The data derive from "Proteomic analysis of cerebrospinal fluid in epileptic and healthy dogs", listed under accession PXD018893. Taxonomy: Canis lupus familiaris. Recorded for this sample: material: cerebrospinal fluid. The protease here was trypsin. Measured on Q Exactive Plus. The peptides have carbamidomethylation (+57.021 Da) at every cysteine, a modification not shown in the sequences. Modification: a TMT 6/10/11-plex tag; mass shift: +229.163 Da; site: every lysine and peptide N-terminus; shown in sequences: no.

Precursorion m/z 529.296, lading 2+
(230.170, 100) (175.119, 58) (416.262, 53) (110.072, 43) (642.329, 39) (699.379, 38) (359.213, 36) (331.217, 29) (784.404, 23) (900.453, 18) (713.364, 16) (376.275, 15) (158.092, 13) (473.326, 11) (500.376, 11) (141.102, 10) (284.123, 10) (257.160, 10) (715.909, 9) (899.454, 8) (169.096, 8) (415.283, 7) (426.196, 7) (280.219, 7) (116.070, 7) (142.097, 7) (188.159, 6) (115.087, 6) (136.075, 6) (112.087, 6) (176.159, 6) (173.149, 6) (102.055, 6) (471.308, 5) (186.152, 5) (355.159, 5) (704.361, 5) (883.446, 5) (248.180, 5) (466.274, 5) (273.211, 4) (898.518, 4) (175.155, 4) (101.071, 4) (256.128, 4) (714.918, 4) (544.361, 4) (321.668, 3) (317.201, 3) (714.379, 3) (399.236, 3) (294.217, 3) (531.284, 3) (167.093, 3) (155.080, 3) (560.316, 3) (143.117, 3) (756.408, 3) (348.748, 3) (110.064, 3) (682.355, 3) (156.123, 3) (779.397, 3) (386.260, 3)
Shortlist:
1. EPADAAVR | very high, 99%
Elemental formula: C42[13C]4H77N12[15N]O15; Matched intensity: 64%; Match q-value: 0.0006; From protein: alpha-1,2-Mannosidase (MAN1A1, A0A8C0N380); Position in protein: 307-314; Organism: Canis lupus; Precursor neutral mass: 1056.577 Da
Annotation: imm(E) 102.055, imm(R-NH3) 112.087, internal PA-CO 141.102, y(1)-NH3 158.092, internal PA 169.096, y(1) 175.119, tag ion 230.170, y(2)-NH3 257.160, internal PAD 284.123, a(1) 331.217, internal PADA 355.159, b(1) 359.213, y(4)-NH3 399.236, y(4) 416.262, internal PADAA 426.196, y(5) 531.284, b(4) 642.329, y(7)-NH3 682.355, y(7) 699.379, b(5) 713.364, a(6) 756.408, b(6) 784.404